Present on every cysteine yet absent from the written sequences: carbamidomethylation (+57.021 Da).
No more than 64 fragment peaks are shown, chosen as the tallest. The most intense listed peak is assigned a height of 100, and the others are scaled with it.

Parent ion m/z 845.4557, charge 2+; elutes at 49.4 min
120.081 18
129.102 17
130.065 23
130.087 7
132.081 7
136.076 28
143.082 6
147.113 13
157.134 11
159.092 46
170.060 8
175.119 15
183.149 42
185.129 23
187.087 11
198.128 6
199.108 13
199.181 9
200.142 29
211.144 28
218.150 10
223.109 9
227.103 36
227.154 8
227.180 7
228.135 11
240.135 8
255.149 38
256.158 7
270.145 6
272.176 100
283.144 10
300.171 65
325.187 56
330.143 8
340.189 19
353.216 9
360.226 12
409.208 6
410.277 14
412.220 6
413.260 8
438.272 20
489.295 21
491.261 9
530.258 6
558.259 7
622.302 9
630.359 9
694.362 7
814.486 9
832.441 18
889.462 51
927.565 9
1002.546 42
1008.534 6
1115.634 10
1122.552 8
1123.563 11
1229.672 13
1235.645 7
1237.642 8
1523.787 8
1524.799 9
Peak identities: 129.10 y(1)-H2O; 130.09 y(1)-NH3; 136.08 imm. Y; 147.11 y(1); 218.15 y(2); 223.11 a(2); 325.19 int. PLN; 330.14 b(3)-H2O; 360.23 y(4); 412.22 int. SPLN; 438.27 int. PLNI; 491.26 y(5); 558.26 b(5)-NH3; 622.30 y(6); 832.44 y(8); 889.46 y(9); 1002.55 y(10); 1115.63 y(11); 1229.67 y(12)
Leading candidate: YSPLNILGPIMMAAAK - 0.99
PTMs: none | Elemental formula: C77H128N18O20S2 | Precursor mass error: -1.5 ppm | Intensity explained: 31% | Backbone bonds with an ion: 10 of 15 | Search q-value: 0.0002 | Observed mass: 1688.897 Da

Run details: Protease: trypsin. The instrument was Q Exactive HF, and the fragmentation method was HCD.